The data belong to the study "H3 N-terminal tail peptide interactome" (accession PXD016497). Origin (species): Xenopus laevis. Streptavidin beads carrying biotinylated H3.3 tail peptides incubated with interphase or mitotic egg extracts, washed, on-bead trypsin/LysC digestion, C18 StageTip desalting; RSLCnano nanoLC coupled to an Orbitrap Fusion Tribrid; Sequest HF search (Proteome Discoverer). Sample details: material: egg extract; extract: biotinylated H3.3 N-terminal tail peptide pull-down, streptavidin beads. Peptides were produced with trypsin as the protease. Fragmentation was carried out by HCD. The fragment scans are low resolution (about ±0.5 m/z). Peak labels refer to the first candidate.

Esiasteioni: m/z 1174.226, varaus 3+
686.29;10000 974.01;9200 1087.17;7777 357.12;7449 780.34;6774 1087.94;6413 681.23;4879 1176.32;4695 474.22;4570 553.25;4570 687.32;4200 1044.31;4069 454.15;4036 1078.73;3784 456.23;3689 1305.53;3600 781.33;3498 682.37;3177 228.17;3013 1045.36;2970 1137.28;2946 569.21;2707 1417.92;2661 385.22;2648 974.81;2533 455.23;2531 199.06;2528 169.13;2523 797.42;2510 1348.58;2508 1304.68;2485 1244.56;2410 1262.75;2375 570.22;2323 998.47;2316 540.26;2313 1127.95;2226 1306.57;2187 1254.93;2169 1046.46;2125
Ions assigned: 357.12 [b3+]; 385.22 [y3-H2O+]; 456.23 [b4+]; 474.22 [y4+]; 569.21 [b5+]; 686.29 [y6+]; 687.32 [y6+ isotope]; 797.42 [y7-NH3+]; 974.01 [y17++]; 1044.31 [y9+]; 1045.36 [y9+ isotope]; 1087.17 [y19++]; 1127.95 [y20-NH3++ or y20-H2O++]; 1304.68 [y11+]; 1348.58 [b12+]
Sequences that fit:
#1 VEQVLPVEQVQVPEPESSELEMDDQPDAQQK - very likely, 90%
Modifications: none; Theoretical neutral mass: 3519.6563 Da; Matched intensity: 46%; From protein: Uncharacterized protein LOC735156 isoform X1 (dlgap5.L, A0A8J1LF02); Measured neutral mass: 3519.656 Da